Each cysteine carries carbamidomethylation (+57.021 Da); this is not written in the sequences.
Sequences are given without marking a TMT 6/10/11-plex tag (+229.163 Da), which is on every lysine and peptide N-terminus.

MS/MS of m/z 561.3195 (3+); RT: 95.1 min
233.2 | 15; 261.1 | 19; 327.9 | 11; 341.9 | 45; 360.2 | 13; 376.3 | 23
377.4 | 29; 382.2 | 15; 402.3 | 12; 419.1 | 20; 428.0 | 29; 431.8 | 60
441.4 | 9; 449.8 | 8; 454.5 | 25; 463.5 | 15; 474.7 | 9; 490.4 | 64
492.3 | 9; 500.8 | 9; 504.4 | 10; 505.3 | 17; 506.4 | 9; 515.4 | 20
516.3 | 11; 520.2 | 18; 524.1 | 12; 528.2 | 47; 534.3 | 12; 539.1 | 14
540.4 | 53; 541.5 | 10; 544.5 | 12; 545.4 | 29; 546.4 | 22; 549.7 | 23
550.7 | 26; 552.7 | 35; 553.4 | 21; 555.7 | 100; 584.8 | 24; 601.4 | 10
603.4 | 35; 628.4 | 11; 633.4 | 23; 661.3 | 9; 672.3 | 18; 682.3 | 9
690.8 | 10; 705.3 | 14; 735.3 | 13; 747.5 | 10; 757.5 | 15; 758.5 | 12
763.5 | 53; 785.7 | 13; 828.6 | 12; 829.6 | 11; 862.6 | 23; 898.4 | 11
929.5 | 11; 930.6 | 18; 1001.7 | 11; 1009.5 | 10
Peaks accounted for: y3 402.3; y4 515.4; y5 628.4; y6 757.5; y7 828.6; y8 929.5; y9++ 500.8; b3 545.4; b4 682.3; b4++ 341.9; b5++ 377.4; b6++ 428.0; b7++ 463.5; b8++ 528.2; b5-H2O 735.3; precursor-H2O+++ 555.7
Matches:
1. DSLHATAELLQVR - 0.99
Mods: only the fixed ones; Chemical formula: C70[13C]4H125N20[15N]O23; Error: +0.3 ppm; Share of listed intensity explained: 31%; Bond coverage: 8 of 12; Species: Homo sapiens

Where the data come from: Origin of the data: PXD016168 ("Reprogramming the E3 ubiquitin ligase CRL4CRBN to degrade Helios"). Sampled organism(s): Homo sapiens. Recorded for this sample: run type: fraction series; strain: Jurkat; material: cells; health: T-cell acute lymphoblastic leukemia cell line; time: 4 hours; tmt channels: vehicle (DMSO) x3, ALV1 1 µM, ALV2 1 µM; fraction: 24. Protease used: trypsin. Instrument and fragmentation method: Orbitrap Fusion Lumos, CID. Fragment masses are of low resolution, good to about 0.5 m/z.